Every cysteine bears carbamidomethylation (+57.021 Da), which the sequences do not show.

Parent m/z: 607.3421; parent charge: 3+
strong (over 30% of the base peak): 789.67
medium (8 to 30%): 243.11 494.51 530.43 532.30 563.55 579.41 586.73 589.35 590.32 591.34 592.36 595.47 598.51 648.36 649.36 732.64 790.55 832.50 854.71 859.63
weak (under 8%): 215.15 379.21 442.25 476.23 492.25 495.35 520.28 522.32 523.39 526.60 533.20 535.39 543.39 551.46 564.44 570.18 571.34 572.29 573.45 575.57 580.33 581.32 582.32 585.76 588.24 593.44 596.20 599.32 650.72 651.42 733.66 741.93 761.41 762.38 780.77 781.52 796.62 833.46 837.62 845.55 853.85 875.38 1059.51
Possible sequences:
  LENYQNLLALGPPLHK | very high
Formula: C84H134N22O23; Calculated monoisotopic mass: 1818.9992 Da; Precursor error: +2.9 ppm; Matched intensity: 43%; Bond coverage: 10 of 15; Order not shown by the fragments: L1-E2, Q5-N6, P12-H15
Identified fragments: 215.15 a2 | 243.11 b2 | 379.21 y3-H2O | 492.25 a4 | 520.28 b4 | 530.43 b9 2+ | 586.73 b10 2+ or y11 2+ | 591.34 y5 | 592.36 y5 M+1 | 648.36 y6 | 649.36 y6 M+1 | 732.64 y13 2+ | 761.41 y7 | 762.38 b6 | 789.67 y14 2+ | 832.50 y8 | 833.46 y8 M+1 | 837.62 b15 2+ | 875.38 b7 | 1059.51 b9

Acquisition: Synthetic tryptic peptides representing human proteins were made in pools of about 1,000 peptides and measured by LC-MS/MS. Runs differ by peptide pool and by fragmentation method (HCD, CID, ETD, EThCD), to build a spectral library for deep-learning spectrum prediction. Conditions of this sample: run type: standard; material: synthetic tryptic peptide pool. The instrument in this experiment was Orbitrap Fusion ETD; ions were fragmented by CID. Low-resolution MS/MS; allow 0.5 m/z on fragment masses. The peptides are synthetic standards.